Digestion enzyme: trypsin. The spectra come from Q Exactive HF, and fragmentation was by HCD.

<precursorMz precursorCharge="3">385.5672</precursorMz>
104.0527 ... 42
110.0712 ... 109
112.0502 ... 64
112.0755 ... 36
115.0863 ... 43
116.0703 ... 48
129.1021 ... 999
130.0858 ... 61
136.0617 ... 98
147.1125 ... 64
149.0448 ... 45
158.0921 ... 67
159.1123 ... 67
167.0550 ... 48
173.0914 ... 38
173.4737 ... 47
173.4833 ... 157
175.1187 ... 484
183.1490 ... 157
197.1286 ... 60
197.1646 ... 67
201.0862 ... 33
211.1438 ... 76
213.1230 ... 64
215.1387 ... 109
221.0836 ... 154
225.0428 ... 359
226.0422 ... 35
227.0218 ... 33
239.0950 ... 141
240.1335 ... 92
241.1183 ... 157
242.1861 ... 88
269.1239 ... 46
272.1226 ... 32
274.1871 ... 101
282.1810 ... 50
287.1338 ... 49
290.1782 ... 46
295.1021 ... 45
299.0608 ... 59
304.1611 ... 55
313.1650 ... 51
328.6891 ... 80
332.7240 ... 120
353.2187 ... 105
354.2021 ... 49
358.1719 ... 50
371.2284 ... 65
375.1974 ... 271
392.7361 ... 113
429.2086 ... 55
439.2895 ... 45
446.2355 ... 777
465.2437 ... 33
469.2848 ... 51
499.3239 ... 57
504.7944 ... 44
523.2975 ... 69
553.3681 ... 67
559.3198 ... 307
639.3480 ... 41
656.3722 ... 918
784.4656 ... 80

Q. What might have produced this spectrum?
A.
* KEIKPLAAER (prob. 0.99)

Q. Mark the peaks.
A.
158.0921,y1-NH3
173.0914,AE-CO internal
175.1187,y1
183.1490,PL-CO internal
201.0862,AE internal
211.1438,PL internal
240.1335,b2-H2O
241.1183,b2-NH3
242.1861,IK internal
272.1226,AAE internal
282.1810,PLA internal
287.1338,y2-NH3
290.1782,b5-NH3 2+
304.1611,y2
328.6891,y6 2+
353.2187,b3-H2O
354.2021,b3-NH3
358.1719,y3-NH3
371.2284,b3
375.1974,y3
392.7361,y7 2+
429.2086,y4-NH3
446.2355,y4
499.3239,b4
504.7944,y9-H2O 2+
559.3198,y5
639.3480,y6-NH3
656.3722,y6
784.4656,y7